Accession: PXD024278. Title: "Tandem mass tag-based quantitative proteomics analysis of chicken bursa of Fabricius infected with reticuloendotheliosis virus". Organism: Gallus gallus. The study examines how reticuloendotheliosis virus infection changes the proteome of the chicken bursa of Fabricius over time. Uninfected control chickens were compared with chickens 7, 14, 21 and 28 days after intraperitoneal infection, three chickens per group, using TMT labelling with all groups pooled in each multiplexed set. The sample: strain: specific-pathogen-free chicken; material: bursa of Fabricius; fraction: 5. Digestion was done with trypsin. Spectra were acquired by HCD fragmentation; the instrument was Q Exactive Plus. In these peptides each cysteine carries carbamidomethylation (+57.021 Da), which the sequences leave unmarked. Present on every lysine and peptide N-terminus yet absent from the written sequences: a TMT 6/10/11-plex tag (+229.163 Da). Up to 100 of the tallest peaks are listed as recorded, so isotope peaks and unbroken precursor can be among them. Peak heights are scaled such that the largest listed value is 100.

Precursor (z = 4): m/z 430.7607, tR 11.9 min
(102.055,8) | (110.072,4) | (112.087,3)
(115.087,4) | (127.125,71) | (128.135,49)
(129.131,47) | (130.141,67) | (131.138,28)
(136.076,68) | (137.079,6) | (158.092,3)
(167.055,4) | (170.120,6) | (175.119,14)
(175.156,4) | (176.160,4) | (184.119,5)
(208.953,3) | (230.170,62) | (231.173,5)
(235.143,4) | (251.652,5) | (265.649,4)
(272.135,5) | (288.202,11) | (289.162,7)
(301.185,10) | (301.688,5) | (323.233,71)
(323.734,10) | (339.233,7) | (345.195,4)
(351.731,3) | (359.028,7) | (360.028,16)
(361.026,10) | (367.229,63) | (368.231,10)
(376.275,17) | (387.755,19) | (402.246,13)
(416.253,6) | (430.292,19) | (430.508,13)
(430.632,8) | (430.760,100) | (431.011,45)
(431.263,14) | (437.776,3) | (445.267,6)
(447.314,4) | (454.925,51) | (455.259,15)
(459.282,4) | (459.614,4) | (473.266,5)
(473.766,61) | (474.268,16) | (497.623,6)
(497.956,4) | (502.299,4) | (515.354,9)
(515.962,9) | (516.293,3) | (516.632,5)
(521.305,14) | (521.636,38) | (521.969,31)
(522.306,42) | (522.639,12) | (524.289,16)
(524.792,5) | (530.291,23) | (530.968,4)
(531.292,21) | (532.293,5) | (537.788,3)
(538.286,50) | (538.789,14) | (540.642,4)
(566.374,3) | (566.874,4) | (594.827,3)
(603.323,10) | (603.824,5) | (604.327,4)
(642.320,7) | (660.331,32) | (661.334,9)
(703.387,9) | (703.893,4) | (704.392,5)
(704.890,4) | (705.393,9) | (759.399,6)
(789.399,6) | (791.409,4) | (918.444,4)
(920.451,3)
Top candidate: DKEDEIRK (99%)
Modified residues: only the fixed ones; Chemical formula: C66[13C]12H133N16[15N]3O23; Theoretical neutral mass: 1719.0135 Da; Intensity explained: 50%; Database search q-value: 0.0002; Precursor neutral mass: 1719.014 Da
Peak assignments:
102.06  imm E
112.09  imm R-NH3
127.13  reporter ion
128.14  reporter ion
129.13  reporter ion
130.14  reporter ion
131.14  reporter ion
230.17  cleaved tag
231.17  cleaved tag M+1
323.23  y3++
323.73  y3++ M+1
345.20  b1
351.73  b2++
376.28  y1
387.76  y4++
416.25  b3++
430.76  prec++++
431.01  prec++++ M+1
431.26  prec++++ M+2
445.27  y5++
459.28  y7+++
459.61  y7+++ M+1
473.77  b4++
474.27  b4++ M+1
515.35  y2-NH3
538.29  b5++
538.79  b5++ M+1
594.83  b6++
Probably mixed in: HYVEELNR, charge 3, m/z 430.23; its peaks: y1 175.12, y2 289.16, y3 402.25, b2 530.29, y4 531.29, y5 660.33, y6 759.40